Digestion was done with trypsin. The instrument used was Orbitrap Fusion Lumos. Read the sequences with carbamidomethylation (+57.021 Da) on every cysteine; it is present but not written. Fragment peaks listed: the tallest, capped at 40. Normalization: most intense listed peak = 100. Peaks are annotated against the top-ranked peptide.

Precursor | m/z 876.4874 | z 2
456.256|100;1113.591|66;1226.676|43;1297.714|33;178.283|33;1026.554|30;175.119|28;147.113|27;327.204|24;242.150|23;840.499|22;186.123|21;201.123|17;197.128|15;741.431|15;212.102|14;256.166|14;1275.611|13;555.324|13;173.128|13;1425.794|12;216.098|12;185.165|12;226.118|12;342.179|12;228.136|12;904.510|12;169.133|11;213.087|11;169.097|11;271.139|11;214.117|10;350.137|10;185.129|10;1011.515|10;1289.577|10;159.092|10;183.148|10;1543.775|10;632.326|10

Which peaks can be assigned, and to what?
175.12 y1, 456.26 y4, 555.32 y5, 741.43 y7, 840.50 y8, 1026.55 y10, 1113.59 y11, 1226.68 y12, 1297.71 y13, 1425.79 y14, 256.17 b3, 327.20 b4, 342.18 y3-NH3, 169.13 internal VP-CO, 173.13 internal LS-CO, 185.13 internal AI, 197.13 internal VP, 201.12 internal LS, 271.14 internal AQA

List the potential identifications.
AAIAQALSGEVSVVPPSR
Assignment confidence: very high, 99%

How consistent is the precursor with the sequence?
Error +1.4 ppm vs. calculated m/z 876.4862.